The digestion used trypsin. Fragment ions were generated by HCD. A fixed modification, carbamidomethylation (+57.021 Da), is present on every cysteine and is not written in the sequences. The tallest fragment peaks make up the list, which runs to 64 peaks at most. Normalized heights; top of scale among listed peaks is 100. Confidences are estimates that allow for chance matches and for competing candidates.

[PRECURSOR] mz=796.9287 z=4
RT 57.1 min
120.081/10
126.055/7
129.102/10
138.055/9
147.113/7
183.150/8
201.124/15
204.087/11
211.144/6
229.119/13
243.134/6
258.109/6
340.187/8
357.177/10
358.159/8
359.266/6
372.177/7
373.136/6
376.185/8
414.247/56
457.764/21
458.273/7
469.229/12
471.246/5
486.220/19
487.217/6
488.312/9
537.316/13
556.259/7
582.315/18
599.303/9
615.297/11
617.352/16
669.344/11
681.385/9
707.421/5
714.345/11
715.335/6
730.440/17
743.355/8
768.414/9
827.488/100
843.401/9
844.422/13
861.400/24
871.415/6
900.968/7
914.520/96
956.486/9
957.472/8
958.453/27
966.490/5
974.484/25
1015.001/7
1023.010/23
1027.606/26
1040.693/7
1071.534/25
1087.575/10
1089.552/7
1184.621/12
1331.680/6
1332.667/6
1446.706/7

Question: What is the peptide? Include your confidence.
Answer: LDQELDFILSQQKELEDLLSPLEELVK
Reliability: secure

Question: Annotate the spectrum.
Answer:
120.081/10 immonium F
126.055/7 n/a
129.102/10 y1-H2O
138.055/9 n/a
147.113/7 y1
183.150/8 PL-CO internal
201.124/15 a2
204.087/11 n/a
211.144/6 PL internal
229.119/13 b2
243.134/6 EL internal
258.109/6 QE internal
340.187/8 PLE internal
357.177/10 b3
358.159/8 ELD internal
359.266/6 y3
372.177/7 ELE internal
373.136/6 DQE internal
376.185/8 LDF internal
414.247/56 y7^2
457.764/21 y8^2
458.273/7 n/a
469.229/12 PLEE internal
471.246/5 LEDL internal
486.220/19 b4
487.217/6 n/a
488.312/9 y4
537.316/13 n/a
556.259/7 n/a
582.315/18 PLEEL internal
599.303/9 b5
615.297/11 n/a
617.352/16 y5
669.344/11 n/a
681.385/9 PLEELV internal
707.421/5 n/a
714.345/11 n/a
715.335/6 n/a
730.440/17 y6
743.355/8 n/a
768.414/9 n/a
827.488/100 y7
843.401/9 n/a
844.422/13 n/a
861.400/24 b7
871.415/6 n/a
900.968/7 b15^2
914.520/96 y8
956.486/9 n/a
957.472/8 n/a
958.453/27 n/a
966.490/5 n/a
974.484/25 b8
1015.001/7 n/a
1023.010/23 b17^2
1027.606/26 y9
1040.693/7 n/a
1071.534/25 n/a
1087.575/10 b9
1089.552/7 n/a
1184.621/12 n/a
1331.680/6 n/a
1332.667/6 n/a
1446.706/7 n/a